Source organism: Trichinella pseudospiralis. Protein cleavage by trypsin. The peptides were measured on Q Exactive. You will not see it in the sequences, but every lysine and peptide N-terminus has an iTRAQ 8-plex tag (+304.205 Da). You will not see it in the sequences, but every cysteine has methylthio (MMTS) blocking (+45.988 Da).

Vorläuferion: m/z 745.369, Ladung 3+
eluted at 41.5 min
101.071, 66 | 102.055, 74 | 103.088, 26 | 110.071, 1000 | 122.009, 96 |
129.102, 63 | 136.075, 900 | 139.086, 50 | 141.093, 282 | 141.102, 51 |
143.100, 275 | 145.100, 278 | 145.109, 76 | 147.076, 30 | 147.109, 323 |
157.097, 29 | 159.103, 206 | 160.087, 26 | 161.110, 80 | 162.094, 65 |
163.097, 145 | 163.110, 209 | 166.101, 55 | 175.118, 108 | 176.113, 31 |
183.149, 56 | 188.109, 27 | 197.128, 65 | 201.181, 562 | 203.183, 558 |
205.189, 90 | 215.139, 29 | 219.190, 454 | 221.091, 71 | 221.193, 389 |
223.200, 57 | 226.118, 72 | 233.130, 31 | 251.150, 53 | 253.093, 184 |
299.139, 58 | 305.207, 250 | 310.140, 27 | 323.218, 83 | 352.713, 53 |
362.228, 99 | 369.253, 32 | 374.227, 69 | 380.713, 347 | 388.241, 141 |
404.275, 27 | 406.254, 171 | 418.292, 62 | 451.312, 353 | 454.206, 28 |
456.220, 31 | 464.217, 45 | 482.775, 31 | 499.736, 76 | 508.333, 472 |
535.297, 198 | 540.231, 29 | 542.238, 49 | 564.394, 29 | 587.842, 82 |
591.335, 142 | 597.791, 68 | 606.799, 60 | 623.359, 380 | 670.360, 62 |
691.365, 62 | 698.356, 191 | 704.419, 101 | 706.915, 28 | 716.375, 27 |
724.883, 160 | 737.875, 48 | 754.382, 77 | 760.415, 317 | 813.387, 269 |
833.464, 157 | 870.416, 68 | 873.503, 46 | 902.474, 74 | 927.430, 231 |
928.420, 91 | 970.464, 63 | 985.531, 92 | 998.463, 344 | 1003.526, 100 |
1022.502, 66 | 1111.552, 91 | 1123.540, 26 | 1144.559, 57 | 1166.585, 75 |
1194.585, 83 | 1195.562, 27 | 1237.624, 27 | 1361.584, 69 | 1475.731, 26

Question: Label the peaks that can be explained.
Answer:
102.06 → immonium E
110.07 → immonium H
136.08 → immonium Y
197.13 → internal LT-H2O
215.14 → internal LT
253.09 → internal HD
305.21 → intact tag
380.71 → y4(2+)
406.25 → b1
451.31 → y1
508.33 → y2
535.30 → b2
623.36 → y3
670.36 → a3
698.36 → b3
760.42 → y4
813.39 → b4
873.50 → y5
927.43 → b6
970.46 → a7
998.46 → b7
1022.50 → y6
1111.55 → b8
1123.54 → y7
1194.59 → b9-H2O
1195.56 → b9-NH3
1361.58 → b10

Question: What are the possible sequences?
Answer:
1. TEYN(deam)GGALTCIHDGK - very high, 99%

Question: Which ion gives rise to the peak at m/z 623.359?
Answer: The ion y3 gives the peak at m/z 623.359; it corresponds to the last 3 residues (DGK), charge 1+.

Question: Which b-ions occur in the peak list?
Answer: b1, b2, b3, b4, b6, b7, b8 and b10.